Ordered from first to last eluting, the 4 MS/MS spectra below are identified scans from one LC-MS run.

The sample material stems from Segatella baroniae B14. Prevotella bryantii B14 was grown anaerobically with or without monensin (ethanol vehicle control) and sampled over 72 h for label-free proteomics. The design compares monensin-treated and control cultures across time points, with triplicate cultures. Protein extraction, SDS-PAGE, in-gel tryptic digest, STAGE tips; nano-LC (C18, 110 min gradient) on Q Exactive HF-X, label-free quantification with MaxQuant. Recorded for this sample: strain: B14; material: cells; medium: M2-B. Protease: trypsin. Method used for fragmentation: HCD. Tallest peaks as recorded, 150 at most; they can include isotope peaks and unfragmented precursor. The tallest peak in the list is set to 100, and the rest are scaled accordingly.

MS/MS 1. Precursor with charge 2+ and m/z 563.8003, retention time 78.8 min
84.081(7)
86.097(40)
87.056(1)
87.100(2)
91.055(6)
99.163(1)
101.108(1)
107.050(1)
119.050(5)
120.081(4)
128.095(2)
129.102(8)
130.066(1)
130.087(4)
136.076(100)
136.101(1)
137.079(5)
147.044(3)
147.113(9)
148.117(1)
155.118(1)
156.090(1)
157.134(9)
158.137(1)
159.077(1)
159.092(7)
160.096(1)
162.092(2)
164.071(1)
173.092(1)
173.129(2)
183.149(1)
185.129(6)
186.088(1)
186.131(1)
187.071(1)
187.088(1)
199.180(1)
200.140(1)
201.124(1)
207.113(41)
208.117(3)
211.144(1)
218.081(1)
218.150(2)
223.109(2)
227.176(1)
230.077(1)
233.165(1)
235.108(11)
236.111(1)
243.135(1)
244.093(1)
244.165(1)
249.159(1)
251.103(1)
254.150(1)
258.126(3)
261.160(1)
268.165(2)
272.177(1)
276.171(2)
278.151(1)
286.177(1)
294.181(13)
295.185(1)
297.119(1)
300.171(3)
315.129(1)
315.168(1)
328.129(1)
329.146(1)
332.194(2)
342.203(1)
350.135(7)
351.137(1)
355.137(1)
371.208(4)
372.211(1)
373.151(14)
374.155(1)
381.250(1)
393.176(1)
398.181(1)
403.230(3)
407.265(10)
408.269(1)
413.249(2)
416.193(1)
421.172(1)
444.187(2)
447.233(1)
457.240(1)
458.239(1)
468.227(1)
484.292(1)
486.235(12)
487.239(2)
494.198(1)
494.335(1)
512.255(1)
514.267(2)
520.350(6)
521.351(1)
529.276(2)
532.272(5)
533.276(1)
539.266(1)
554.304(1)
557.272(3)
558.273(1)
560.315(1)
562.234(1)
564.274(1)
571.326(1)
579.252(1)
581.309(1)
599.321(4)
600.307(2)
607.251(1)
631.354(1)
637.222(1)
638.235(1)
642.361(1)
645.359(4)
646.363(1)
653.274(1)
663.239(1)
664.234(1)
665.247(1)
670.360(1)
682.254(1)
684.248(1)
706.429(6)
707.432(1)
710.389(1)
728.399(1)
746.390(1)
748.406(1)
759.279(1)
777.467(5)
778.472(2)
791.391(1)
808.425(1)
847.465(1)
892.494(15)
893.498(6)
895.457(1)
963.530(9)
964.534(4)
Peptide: YADAWLLFK, 0.99
Calculated monoisotopic mass: 1125.5859 Da
Precursor error: +0.1 ppm
Intensity explained: 75%
Cleavages seen: 8 of 8
Labelled peaks: 147.113 [y1]; 294.181 [y2]; 407.265 [y3]; 520.350 [y4]; 706.429 [y5]; 777.467 [y6]; 892.494 [y7]; 963.530 [y8]; 235.108 [b2]; 350.135 [b3]; 421.172 [b4]; 607.251 [b5]; 129.102 [y1-18]; 130.087 [y1-17]; 276.171 [y2-18]; 207.113 [a2]; 393.176 [a4]; 579.252 [a5]; 159.077 [internal-AD-28]; 187.071 [internal-AD]; 199.180 [internal-LL-28]; 227.176 [internal-LL]; 233.165 [internal-LF-28]; 258.126 [internal-AW]; 261.160 [internal-LF]; 272.177 [internal-WL-28]; 300.171 [internal-WL]; 371.208 [internal-AWL]; 373.151 [internal-DAW]; 444.187 [internal-ADAW]; 484.292 [internal-AWLL]; 486.235 [internal-DAWL]; 84.081 [imm. K-17]; 86.097 [imm. L/I]; 101.108 [imm. K]; 120.081 [imm. F]; 136.076 [imm. Y]; 159.092 [imm. W]; 87.100 [imm. L/I 13C]; 137.079 [imm. Y 13C]; 148.117 [y1 13C]; 160.096 [imm. W 13C]; 208.117 [a2 13C]; 236.111 [b2 13C]; 295.185 [y2 13C]; 351.137 [b3 13C]; 372.211 [internal-AWL 13C]; 374.155 [internal-DAW 13C]; 408.269 [y3 13C]; 487.239 [internal-DAWL 13C]; 521.351 [y4 13C]; 707.432 [y5 13C]; 778.472 [y6 13C]; 893.498 [y7 13C]; 964.534 [y8 13C]
Another precursor seems to contribute: LPIGLM(ox)SIVDNFKPK (3+, m/z 563.32): 211.144 [b2]; 244.165 [y2]; 381.250 [b4]; 494.335 [b5]; 728.399 [b7]; 847.465 [y7]

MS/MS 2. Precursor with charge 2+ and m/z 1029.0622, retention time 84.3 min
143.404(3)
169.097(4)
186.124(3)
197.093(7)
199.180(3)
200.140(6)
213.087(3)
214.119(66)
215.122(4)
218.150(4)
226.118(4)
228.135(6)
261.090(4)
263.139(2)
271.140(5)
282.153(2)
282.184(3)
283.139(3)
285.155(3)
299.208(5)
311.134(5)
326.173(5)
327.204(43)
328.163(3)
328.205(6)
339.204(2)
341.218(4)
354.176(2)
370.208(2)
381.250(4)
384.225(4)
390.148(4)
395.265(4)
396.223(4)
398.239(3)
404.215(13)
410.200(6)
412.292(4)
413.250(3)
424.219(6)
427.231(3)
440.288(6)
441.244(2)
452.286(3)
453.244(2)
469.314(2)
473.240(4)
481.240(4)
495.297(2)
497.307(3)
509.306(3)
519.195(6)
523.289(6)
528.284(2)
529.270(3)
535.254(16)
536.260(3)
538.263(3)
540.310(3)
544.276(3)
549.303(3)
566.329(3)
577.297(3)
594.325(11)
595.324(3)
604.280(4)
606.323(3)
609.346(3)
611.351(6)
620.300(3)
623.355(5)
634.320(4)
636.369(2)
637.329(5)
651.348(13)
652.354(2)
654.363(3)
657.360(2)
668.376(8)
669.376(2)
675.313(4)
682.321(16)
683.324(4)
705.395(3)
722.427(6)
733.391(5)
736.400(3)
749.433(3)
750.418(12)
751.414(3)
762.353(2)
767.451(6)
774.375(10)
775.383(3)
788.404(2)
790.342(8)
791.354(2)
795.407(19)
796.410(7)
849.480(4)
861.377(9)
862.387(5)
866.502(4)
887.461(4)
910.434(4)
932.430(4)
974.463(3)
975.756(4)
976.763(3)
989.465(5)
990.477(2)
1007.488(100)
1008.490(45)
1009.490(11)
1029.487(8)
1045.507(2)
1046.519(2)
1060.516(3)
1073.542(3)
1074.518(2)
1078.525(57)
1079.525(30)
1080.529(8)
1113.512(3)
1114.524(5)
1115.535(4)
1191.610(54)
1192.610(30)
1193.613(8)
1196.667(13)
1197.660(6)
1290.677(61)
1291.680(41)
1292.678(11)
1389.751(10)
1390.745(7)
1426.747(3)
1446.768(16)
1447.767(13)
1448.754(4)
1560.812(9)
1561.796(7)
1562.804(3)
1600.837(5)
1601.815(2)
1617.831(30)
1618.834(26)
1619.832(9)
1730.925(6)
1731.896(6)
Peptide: VNIIGNGVVLAPDLFMGEAK, 0.99
Calculated monoisotopic mass: 2056.1027 Da
Precursor error: +3.5 ppm
Intensity explained: 75%
Cleavages seen: 16 of 19
Labelled peaks: 218.150 [y2]; 404.215 [y4]; 535.254 [y5]; 682.321 [y6]; 795.407 [y7]; 910.434 [y8]; 1007.488 [y9]; 1078.525 [y10]; 1191.610 [y11]; 1290.677 [y12]; 1389.751 [y13]; 1446.768 [y14]; 1560.812 [y15]; 1617.831 [y16]; 1730.925 [y17]; 214.119 [b2]; 327.204 [b3]; 440.288 [b4]; 497.307 [b5]; 611.351 [b6]; 668.376 [b7]; 866.502 [b9]; 200.140 [y2-18]; 1060.516 [y10-18]; 637.329 [y12-17^2]; 197.093 [b2-17]; 594.325 [b6-17]; 651.348 [b7-17]; 749.433 [b8-18]; 750.418 [b8-17]; 849.480 [b9-17]; 186.124 [a2]; 299.208 [a3]; 412.292 [a4]; 469.314 [a5]; 169.097 [internal-AP]; 213.087 [internal-PD]; 228.135 [internal-NI]; 271.140 [internal-NGV]; 282.184 [internal-LAP]; 285.155 [internal-IGN]; 326.173 [internal-PDL]; 328.163 [internal-GNGV]; 341.218 [internal-NII]; 370.208 [internal-NGVV]; 381.250 [internal-VLAP]; 398.239 [internal-NIIG]; 473.240 [internal-PDLF]; 604.280 [internal-PDLFM]; 215.122 [b2 13C]; 328.205 [b3 13C]; 536.260 [y5 13C]; 595.324 [b6-17 13C]; 652.354 [b7-17 13C]; 669.376 [b7 13C]; 683.324 [y6 13C]; 751.414 [b8-17 13C]; 796.410 [y7 13C]; 1008.490 [y9 13C]; 1009.490 [y9 13C2]; 1079.525 [y10 13C]; 1080.529 [y10 13C2]; 1192.610 [y11 13C]; 1193.613 [y11 13C2]; 1291.680 [y12 13C]; 1292.678 [y12 13C2]; 1390.745 [y13 13C]; 1447.767 [y14 13C]; 1618.834 [y16 13C]; 1619.832 [y16 13C2]

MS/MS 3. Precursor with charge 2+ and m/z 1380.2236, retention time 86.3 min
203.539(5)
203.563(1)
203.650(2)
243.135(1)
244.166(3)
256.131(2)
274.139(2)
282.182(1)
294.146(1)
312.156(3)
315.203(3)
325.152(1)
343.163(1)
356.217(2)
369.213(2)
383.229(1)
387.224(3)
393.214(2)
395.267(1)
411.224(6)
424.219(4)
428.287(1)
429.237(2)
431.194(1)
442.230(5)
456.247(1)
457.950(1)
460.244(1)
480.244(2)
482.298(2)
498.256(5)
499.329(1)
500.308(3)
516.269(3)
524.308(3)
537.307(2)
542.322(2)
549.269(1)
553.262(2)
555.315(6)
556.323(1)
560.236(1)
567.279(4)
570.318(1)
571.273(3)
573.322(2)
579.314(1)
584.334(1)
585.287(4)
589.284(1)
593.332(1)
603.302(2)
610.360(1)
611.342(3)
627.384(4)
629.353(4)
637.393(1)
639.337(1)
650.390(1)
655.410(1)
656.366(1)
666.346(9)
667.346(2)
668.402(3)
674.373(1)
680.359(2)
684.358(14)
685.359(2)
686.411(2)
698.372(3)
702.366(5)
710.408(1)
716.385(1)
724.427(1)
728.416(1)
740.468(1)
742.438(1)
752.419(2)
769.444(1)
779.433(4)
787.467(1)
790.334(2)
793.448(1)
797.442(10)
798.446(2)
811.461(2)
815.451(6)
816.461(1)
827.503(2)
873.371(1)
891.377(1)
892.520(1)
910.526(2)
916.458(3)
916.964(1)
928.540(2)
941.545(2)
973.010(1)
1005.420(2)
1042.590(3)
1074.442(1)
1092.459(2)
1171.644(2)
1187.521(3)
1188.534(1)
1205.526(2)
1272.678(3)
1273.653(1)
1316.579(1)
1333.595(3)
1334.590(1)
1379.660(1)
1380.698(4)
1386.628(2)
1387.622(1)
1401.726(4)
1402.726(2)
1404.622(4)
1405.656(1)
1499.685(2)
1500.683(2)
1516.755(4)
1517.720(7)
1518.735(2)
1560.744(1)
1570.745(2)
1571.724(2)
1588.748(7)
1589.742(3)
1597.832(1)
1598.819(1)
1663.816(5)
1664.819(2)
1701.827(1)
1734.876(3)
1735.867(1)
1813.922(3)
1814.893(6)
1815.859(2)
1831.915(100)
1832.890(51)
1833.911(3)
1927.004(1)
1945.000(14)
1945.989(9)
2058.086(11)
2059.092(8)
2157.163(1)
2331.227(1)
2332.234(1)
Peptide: EISVSSVLLPAFDETETNSIQALAPK, 0.99
Calculated monoisotopic mass: 2758.4277 Da
Precursor error: +1.8 ppm
Intensity explained: 55%
Cleavages seen: 22 of 25
Labelled peaks: 244.166 [y2]; 315.203 [y3]; 428.287 [y4]; 499.329 [y5]; 627.384 [y6]; 740.468 [y7]; 827.503 [y8]; 941.545 [y9]; 1042.590 [y10]; 1171.644 [y11]; 1272.678 [y12]; 1401.726 [y13]; 1516.755 [y14]; 1663.816 [y15]; 1734.876 [y16]; 1831.915 [y17]; 916.458 [y17^2]; 1945.000 [y18]; 973.010 [y18^2]; 2058.086 [y19]; 2157.163 [y20]; 2331.227 [y22]; 243.135 [b2]; 429.237 [b4]; 516.269 [b5]; 603.302 [b6]; 702.366 [b7]; 815.451 [b8]; 928.540 [b9]; 482.298 [y5-17]; 610.360 [y6-17]; 1813.922 [y17-18]; 1814.893 [y17-17]; 1927.004 [y18-18]; 312.156 [b3-18]; 411.224 [b4-18]; 498.256 [b5-18]; 585.287 [b6-18]; 684.358 [b7-18]; 797.442 [b8-18]; 910.526 [b9-18]; 674.373 [a7]; 256.131 [internal-SVS-18]; 274.139 [internal-SVS]; 282.182 [internal-LPA]; 387.224 [internal-ISVS]; 395.267 [internal-LLPA]; 431.194 [internal-PAFD]; 560.236 [internal-PAFDE]; 685.359 [b7-18 13C]; 798.446 [b8-18 13C]; 816.461 [b8 13C]; 916.964 [y17^2 13C]; 1402.726 [y13 13C]; 1664.819 [y15 13C]; 1735.867 [y16 13C]; 1945.989 [y18 13C]; 2059.092 [y19 13C]; 2332.234 [y22 13C]

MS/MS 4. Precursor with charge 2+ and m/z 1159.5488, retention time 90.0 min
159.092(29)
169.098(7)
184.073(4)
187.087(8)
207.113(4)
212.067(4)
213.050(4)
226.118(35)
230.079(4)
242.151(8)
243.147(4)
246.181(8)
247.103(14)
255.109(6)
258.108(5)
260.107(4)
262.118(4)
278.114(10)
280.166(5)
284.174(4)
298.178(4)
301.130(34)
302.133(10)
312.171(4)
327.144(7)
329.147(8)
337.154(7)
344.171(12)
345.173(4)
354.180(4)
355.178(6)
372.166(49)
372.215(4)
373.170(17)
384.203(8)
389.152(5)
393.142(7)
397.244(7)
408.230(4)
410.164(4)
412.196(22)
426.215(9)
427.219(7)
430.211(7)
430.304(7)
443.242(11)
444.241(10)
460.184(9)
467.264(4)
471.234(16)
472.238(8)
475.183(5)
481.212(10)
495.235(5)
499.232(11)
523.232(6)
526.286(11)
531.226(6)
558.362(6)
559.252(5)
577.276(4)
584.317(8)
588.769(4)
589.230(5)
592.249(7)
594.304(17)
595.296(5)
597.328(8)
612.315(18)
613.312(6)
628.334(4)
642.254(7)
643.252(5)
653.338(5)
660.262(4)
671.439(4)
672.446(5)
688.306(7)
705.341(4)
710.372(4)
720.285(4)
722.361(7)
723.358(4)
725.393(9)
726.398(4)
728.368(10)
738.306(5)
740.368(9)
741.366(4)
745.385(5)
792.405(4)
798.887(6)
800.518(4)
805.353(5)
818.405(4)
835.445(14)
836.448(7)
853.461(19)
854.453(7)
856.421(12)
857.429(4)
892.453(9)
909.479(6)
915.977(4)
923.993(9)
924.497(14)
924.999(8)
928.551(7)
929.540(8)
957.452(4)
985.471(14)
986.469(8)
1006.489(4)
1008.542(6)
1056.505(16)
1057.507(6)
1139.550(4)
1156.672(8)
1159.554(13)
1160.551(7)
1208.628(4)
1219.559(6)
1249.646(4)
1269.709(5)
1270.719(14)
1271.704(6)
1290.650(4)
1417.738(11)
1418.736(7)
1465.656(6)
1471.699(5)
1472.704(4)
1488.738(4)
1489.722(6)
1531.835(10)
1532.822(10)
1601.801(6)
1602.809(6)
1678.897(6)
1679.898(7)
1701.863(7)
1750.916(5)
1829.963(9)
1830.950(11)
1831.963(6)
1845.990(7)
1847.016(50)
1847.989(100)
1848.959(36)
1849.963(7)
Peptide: IQPQWSLPTVVEAMQEAYNN, 0.90
Calculated monoisotopic mass: 2317.1049 Da
Precursor error: -9.4 ppm
Intensity explained: 13%
Cleavages seen: 9 of 19
Labelled peaks: 247.103 [y2]; 410.164 [y3]; 481.212 [y4]; 738.306 [y6]; 1465.656 [y13]; 242.151 [b2]; 467.264 [b4]; 653.338 [b5]; 740.368 [b6]; 853.461 [b7]; 230.079 [y2-17]; 393.142 [y3-17]; 720.285 [y6-18]; 722.361 [b6-18]; 835.445 [b7-18]; 1159.554 [parent^2]; 159.092 [imm. W]; 723.358 [b6-18 13C]; 741.366 [b6 13C]; 836.448 [b7-18 13C]
Another precursor seems to contribute: GGWAVPAFNFNNLEQLQAIVK (2+, m/z 1158.61): 246.181 [y2]; 301.130 [b3]; 372.166 [b4]; 430.304 [y4]; 471.234 [b5]; 558.362 [y5]; 671.439 [y6]; 1269.709 [y11]; 1845.990 [y16]